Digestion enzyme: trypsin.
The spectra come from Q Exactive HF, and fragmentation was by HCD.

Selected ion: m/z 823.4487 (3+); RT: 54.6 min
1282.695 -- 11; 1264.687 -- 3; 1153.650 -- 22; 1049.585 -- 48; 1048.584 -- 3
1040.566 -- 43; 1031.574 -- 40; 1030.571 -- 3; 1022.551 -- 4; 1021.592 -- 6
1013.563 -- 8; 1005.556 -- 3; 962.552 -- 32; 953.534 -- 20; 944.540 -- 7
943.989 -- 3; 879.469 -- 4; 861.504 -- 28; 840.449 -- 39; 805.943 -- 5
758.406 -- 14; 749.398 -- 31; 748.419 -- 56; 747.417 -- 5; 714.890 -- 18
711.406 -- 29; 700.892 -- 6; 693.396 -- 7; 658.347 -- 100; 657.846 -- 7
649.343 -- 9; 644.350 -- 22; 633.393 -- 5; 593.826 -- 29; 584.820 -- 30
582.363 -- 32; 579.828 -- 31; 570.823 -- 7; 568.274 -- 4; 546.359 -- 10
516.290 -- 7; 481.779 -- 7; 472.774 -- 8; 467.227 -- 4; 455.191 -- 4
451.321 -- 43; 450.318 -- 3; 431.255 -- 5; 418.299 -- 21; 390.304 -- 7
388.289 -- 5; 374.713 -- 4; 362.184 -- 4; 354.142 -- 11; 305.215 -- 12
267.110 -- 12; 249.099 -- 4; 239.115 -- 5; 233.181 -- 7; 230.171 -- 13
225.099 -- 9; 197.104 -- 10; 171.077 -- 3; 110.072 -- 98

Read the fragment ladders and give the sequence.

The precursor at m/z 823.4487 with charge 3+ has a neutral mass of 2467.324 Da.

Reading from the C-terminal end, the y series starts at water plus a proton (19.018):
y1 451.321: +432.303 = K(+304.21)
y2 582.363: +131.042 = M
y3 711.406: +129.043 = E
y4 840.449: +129.043 = E
y5 953.534: +113.085 = L/I
y6 1040.566: +87.032 = S
y7 1153.650: +113.084 = L/I
y8 1282.695: +129.045 = E
The last y ion falls 1185.64 short of MH+, which corresponds to residues left unassigned

In the b series, reading runs from the N-terminus and begins at a proton (1.007):
b1 418.299: +417.292 = L/I with the terminal +304.21
b2 546.359: +128.060 = Q
b3 633.393: +87.034 = S
b4 748.419: +115.026 = D
b5 861.504: +113.085 = L/I
b6 962.552: +101.048 = T
b7 1049.585: +87.033 = S

Across the two ladders, b 1049.585 to the complement of y 1282.695: 137.06 = H

This spectrum was matched to [+304.2071]-IQSDLTSHEISLEEMK[+304.2071], which has a computed mass of 2467.313 Da. The steps do not tell L from I, so the letters chosen there are not shown by the ladders.

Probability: 99%
Labelled peaks: 110.072 is immonium H; 197.104 is int SH-CO; 225.099 is int SH; 239.115 is int HE-CO; 249.099 is int HE-H2O; 267.110 is int HE; 305.215 is intact tag; 354.142 is int SHE; 390.304 is a1; 418.299 is b1; 451.321 is y1; 455.191 is int TSHE; 467.227 is int SHEI; 546.359 is b2; 582.363 is y2; 584.820 is b8-H2O^2; 593.826 is b8^2; 633.393 is b3; 649.343 is b9-H2O^2; 658.347 is b9^2; 693.396 is y3-H2O; 711.406 is y3; 714.890 is b10^2; 748.419 is b4; 749.398 is b11-H2O^2; 758.406 is b11^2; 805.943 is b12-H2O^2; 840.449 is y4; 861.504 is b5; 879.469 is b13^2; 943.989 is b14^2; 944.540 is b6-H2O; 953.534 is y5; 962.552 is b6; 1021.592 is a7; 1022.551 is y6-H2O; 1031.574 is b7-H2O; 1040.566 is y6; 1049.585 is b7; 1153.650 is y7; 1264.687 is y8-H2O; 1282.695 is y8